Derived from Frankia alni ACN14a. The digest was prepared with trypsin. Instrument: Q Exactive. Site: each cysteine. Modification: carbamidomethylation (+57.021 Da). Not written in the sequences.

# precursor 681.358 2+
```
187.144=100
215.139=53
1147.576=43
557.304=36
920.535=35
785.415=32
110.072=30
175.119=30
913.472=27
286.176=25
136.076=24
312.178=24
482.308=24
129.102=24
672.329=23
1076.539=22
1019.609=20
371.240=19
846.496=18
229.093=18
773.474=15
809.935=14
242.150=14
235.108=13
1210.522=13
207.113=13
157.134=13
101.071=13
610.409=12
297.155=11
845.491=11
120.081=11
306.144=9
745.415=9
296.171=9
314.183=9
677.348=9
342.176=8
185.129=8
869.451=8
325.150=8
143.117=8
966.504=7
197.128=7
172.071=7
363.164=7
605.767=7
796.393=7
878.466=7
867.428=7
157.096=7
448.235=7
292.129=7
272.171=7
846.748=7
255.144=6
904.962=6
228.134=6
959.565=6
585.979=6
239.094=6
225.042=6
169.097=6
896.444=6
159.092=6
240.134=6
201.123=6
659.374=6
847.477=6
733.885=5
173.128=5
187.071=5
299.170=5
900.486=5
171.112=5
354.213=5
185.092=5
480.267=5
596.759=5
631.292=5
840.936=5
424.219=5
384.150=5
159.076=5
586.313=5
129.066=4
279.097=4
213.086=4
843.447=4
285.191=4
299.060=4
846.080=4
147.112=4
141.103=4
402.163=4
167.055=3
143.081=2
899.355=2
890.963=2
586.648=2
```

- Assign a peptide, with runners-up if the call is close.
  1) TIAYQLDGEPVR [very strong]

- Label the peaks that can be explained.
    101.071 imm. Q
  136.076 imm. Y
  175.119 y1
  187.144 a2
  197.128 b2-H2O
  215.139 b2
  286.176 b3
  354.213 y3-NH3
  363.164 internal AYQ
  371.240 y3
  448.235 y8-H2O^2
  557.304 y5
  672.329 y6
  785.415 y7
  896.444 y8-NH3
  913.472 y8
  1076.539 y9
  1147.576 y10
Likely interfering peptide: GNGLVFYKPLPR (2+), giving b2 172.071, b3 229.093, y2 272.171, b4 342.176, y4 482.308, y7 920.535, y8 1019.609